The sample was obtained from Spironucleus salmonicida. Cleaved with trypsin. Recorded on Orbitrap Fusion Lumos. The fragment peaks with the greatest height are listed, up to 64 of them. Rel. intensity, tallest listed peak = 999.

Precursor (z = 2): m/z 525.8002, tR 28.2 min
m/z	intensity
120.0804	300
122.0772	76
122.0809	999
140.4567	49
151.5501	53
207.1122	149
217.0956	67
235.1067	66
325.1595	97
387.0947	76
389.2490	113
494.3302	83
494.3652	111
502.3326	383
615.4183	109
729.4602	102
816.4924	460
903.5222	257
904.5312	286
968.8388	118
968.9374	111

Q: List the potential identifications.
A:
- FSSNLLTLR 99%

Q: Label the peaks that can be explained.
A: 816.4924 = y7; 502.3326 = y4; 120.0804 = Imm-F; 904.5312 = y8+i; 903.5222 = y8; 207.1122 = a2; 389.2490 = y3; 615.4183 = y5; 729.4602 = y6; 217.0956 = b2-18; 235.1067 = b2

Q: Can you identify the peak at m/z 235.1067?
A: For m/z 235.1067, the assignment is b2: the first 2 residues (FS), charge 1+.

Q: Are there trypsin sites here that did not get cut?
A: No site was missed.